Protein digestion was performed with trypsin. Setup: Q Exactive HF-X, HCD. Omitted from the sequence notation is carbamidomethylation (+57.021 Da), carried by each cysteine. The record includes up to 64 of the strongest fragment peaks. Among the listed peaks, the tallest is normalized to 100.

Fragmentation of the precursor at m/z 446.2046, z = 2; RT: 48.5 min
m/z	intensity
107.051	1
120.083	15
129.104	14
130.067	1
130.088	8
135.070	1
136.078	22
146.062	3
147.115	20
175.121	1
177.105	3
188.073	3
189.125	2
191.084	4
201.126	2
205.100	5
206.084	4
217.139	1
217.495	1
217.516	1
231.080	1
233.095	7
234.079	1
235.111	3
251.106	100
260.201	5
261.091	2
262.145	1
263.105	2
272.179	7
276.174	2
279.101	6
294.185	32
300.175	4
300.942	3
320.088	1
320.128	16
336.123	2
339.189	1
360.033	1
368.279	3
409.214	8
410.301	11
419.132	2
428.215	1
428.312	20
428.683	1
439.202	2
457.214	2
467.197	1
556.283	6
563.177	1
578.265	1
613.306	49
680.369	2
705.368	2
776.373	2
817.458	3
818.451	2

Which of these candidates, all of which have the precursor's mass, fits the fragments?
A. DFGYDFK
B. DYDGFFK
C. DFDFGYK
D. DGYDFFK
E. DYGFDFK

The answer is E. Matched b and y fragment ions: 6 for A, 5 for B, 3 for C, 5 for D and 8 for E.

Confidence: firm, 99%
Identified fragments: 120.08: imm F; 129.10: y1-18; 130.09: y1-17; 136.08: imm Y; 147.12: y1; 177.11: internal GF-28; 205.10: internal GF; 235.11: internal FD-28; 251.11: a2; 261.09: b2-18; 263.11: internal FD; 276.17: y2-18; 279.10: b2; 294.19: y2; 320.13: internal GFD; 336.12: b3; 409.21: y3; 467.20: internal GFDF; 556.28: y4; 613.31: y5; 776.37: y6